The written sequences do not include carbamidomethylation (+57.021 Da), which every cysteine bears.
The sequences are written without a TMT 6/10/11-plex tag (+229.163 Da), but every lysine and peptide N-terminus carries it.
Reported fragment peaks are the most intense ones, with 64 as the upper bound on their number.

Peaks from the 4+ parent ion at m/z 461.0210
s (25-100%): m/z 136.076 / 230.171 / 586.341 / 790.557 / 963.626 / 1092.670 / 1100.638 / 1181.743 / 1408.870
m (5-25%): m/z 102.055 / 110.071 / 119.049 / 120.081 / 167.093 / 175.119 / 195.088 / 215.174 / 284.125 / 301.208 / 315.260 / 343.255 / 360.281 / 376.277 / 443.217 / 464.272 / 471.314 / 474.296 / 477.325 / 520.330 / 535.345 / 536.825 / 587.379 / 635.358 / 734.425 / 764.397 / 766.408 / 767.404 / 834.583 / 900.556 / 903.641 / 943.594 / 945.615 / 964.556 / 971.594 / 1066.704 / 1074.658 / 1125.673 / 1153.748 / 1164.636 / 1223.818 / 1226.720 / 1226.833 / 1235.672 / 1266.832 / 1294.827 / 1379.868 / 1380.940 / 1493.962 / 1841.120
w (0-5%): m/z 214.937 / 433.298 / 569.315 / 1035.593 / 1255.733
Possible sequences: {"LQDYEEKTK": 0.99}
Modified residues: only the fixed ones
Elemental formula: C74[13C]12H140N15[15N]3O25
Theoretical neutral mass: 1840.0551 Da
Mass error: -0.1 ppm
Bonds covered: 8 of 8
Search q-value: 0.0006
Protein match: Ezrin (EZR, P15311)
Observed mass: 1840.055 Da
Stretches of unproven order: none
Peak annotations:
- y1+, 376.277
- y2+, 477.325
- y3+, 834.583
- y4+, 963.626
- y5+, 1092.670
- y6+, 1255.733
- b1+, 343.255
- b2+, 471.314
- b3+, 586.341
- y4-H2O+, 945.615
- y5-H2O+, 1074.658
- b3-NH3+, 569.315
- a1+, 315.260
- E immonium, 102.055
- Y immonium, 136.076
- tag ion, 230.171

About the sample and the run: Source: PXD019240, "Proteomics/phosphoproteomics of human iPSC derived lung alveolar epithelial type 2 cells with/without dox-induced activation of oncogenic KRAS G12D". The sample was taken from Homo sapiens. The protease here was trypsin. Acquisition was done on Q Exactive HF-X. Fragments with a clear isotope pattern were recalculated as singly charged ions.